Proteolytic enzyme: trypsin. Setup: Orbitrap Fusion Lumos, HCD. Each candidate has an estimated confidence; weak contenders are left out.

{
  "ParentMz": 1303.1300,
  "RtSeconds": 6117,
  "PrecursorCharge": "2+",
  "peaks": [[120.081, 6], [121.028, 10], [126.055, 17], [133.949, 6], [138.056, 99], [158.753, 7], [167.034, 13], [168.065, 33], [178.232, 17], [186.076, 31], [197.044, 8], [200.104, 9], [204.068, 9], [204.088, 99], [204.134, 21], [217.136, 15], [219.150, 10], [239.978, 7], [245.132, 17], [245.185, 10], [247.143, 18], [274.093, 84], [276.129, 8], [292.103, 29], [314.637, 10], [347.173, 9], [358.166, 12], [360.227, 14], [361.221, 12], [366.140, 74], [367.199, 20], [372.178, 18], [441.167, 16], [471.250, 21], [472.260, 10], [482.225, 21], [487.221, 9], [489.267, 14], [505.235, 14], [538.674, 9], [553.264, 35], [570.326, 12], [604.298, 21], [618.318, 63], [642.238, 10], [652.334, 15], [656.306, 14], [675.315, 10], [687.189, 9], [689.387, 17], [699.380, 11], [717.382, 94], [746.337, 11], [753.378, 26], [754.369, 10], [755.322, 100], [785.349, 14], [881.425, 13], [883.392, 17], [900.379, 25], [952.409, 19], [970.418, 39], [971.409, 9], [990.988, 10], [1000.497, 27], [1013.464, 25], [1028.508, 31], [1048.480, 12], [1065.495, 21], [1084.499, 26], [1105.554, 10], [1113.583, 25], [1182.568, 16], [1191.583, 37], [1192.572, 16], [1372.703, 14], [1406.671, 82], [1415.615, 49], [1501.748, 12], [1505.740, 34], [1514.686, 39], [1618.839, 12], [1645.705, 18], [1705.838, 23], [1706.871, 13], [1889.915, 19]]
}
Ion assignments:
204.134: y_2
367.199: y_3
482.225: y_4
553.264: y_5
652.334: y_6
753.378: y_7
881.425: y_8
1028.508: y_9
1191.583: y_10
1406.671: y_12
1505.740: y_13
1618.839: y_14
1705.838: y_15
200.104: b_2
441.167: b_4-NH3
642.238: b_6-NH3
755.322: b_7-NH3
883.392: b_8-NH3
970.418: b_9-NH3
1182.568: b_11-NH3
120.081: immonium F
Peptide call: QAEESNLQSLVSQYFQTVADYGK
Match confidence: very strong
Other possibilities: none
Mods: none
Error: +4.2 ppm
Explained intensity: 29%
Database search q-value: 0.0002
Neutral mass: 2604.245 Da
Residues the ladder does not order: Q1-A2, E3-Q8, S12-Q13, G22-K23